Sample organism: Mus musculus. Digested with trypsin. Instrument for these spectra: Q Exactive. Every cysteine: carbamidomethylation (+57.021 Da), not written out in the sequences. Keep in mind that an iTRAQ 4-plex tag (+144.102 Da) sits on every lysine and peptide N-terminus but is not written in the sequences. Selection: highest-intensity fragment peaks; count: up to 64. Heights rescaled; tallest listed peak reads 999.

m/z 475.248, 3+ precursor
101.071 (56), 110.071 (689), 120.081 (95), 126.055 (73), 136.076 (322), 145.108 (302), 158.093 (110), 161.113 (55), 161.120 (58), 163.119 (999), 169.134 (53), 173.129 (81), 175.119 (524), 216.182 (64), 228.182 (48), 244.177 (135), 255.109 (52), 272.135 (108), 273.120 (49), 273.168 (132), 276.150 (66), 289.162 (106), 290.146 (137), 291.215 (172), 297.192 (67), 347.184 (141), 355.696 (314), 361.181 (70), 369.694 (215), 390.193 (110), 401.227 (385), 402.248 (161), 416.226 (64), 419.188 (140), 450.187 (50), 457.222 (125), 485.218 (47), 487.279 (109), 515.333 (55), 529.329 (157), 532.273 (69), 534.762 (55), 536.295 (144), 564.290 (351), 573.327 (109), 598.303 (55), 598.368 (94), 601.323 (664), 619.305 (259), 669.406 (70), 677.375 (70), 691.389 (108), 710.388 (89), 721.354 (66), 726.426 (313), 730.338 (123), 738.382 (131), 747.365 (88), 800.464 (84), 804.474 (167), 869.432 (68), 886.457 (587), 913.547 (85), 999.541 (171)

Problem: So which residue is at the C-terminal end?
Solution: Residue: arginine (R).

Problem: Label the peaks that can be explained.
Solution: 175.12 (y1 +R), 290.15 (y2 +D), 419.19 (y3 +E), 532.27 (y4 +I), 619.31 (y5 +S), 747.37 (y6 +Q), 273.17 (b1 +Q), 401.23 (b2 +Q), 564.29 (b3 +Y), 677.38 (b4 +L), 158.09 (y1-NH3), 272.14 (y2-H2O), 273.12 (y2-NH3), 730.34 (y6-NH3), 536.30 (a3), 101.07 (Q immonium), 136.08 (Y immonium), 145.11 (whole tag)

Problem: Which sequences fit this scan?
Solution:
* QQYLQSIEDR | almost certain

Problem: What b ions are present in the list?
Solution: b1, b2, b3 and b4.

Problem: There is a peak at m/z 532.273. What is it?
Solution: The m/z 532.273 peak is y4, meaning the last 4 residues (IEDR), charge 1+.